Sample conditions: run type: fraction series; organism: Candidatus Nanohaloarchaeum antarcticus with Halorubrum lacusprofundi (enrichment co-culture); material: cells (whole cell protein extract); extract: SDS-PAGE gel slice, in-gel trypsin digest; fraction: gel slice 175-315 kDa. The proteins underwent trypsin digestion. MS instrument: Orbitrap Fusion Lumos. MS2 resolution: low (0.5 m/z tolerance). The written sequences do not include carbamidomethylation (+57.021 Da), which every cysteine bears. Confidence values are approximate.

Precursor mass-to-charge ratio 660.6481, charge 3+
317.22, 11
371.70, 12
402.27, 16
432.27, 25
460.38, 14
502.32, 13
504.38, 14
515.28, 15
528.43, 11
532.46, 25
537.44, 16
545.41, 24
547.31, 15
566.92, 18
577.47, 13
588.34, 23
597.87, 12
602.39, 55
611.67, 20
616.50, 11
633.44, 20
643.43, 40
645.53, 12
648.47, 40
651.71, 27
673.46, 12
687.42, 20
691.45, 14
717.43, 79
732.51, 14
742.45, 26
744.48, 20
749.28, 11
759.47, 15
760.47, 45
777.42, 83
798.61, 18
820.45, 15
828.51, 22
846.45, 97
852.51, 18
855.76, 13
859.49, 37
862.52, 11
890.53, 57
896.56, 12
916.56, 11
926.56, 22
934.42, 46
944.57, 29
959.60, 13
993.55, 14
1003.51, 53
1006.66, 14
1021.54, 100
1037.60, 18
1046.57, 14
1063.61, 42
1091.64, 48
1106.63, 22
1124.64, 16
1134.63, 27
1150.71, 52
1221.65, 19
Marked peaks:
m/z 317.22: y3
m/z 432.27: y4
m/z 502.32: b9-H2O 2+
m/z 504.38: b4
m/z 545.41: y5
m/z 602.39: y6
m/z 633.44: b5
m/z 717.43: y7
m/z 846.45: y8
m/z 852.51: y16 2+
m/z 934.42: b8 or y17 2+
m/z 959.60: y9
m/z 1003.51: b9-H2O
m/z 1021.54: b9
m/z 1046.57: y10
m/z 1134.63: b10
Leading candidate: IYAREDADSIEDGLDAAR, probability 0.99
Modifications: none
Formula: C82H130N24O33
Theoretical neutral mass: 1978.9232 Da
Explained intensity: 36%
Backbone bonds with an ion: 11 of 17
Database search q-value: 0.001
Precursor neutral mass: 1978.922 Da
Order taken from the database: I1-Y2, A3-R4, D6-D8, A16-R18